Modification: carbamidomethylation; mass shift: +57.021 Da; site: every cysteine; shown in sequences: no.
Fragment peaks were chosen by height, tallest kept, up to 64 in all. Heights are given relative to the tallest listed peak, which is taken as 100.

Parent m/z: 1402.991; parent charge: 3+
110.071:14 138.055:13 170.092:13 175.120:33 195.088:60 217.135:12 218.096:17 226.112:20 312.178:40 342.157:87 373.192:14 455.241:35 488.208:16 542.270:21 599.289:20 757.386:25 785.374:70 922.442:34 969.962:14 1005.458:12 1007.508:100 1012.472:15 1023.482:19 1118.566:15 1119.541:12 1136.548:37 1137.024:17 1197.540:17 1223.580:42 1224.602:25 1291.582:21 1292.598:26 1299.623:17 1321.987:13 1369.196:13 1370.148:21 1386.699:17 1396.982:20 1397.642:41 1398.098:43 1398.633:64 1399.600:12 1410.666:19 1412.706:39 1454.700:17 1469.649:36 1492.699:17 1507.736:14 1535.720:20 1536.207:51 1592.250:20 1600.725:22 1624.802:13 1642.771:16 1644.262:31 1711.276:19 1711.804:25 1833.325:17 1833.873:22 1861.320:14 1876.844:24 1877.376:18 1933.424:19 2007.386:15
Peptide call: none found
Observed mass: 4205.951 Da

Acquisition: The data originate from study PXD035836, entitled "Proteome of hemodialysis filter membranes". Taxon: Homo sapiens. Sample conditions: material: hemodialysis membrane eluate; clinical group: end stage renal disease; treatment: hemodialysis; extract: chaotropic buffer elution; time: day 5; method: Orbitrap Exploris 480 with FAIMS. Digestion: trypsin. Fragmentation type: HCD.